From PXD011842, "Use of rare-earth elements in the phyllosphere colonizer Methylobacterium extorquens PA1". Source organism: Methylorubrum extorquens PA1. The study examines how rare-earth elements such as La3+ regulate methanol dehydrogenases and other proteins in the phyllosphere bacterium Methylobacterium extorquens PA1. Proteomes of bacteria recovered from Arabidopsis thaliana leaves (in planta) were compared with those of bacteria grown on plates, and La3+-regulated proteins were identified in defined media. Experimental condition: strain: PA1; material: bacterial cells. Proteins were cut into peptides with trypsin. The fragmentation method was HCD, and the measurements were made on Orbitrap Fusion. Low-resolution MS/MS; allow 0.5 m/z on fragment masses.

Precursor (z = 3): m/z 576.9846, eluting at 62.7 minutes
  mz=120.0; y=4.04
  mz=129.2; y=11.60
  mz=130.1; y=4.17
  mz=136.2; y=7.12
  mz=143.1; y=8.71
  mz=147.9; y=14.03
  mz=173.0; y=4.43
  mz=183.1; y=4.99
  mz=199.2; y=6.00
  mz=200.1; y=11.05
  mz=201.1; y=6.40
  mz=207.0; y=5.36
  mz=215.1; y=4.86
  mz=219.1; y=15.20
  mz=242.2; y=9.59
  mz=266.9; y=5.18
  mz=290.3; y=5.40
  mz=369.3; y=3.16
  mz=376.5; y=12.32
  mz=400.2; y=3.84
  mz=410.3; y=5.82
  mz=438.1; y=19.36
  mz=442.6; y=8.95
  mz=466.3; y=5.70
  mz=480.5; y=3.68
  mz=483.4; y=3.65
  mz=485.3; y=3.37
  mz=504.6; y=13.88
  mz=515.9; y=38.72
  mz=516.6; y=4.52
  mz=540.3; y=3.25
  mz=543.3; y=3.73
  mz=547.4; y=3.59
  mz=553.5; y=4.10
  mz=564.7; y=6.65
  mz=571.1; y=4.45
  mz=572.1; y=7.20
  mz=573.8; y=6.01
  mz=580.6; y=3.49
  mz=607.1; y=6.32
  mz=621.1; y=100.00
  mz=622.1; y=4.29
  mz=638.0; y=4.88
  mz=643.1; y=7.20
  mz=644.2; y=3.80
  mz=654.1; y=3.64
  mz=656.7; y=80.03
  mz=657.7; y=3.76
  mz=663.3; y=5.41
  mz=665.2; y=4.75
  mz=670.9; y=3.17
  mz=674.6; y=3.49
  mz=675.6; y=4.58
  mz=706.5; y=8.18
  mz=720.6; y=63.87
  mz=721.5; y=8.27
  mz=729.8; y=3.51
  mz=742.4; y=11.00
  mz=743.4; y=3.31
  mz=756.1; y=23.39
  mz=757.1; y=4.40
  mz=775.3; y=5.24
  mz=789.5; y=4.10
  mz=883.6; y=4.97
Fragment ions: 621.1 [b11^2], 656.7 [b12^2], 720.6 [b13^2], 515.9 [b9^2], 756.1 [b14^2], 438.1 [b12^3], 219.1 [y2], 147.9 [y1], 504.6 [b14^3], 376.5 [b10^3], 129.2 [a1], 466.3 [b8^2], 290.3 [y3], 120.0 [Imm-F], 400.2 [y4-H2O], 485.3 [b4]
First choice: RGRDFVTVVPLAQAAE
Est. probability: 99%
Chemical formula: C76H125N23O23 | Theoretical neutral mass: 1727.9319 Da | Precursor error: +0.1 ppm | Explained intensity: 62% | Cleavages seen: 9 of 15 | Protein: Large ribosomal subunit protein bL27 (rpmA, A9VYM7) | Precursor neutral mass: 1727.932 Da | Residues the ladder does not order: R1-D4, F5-V8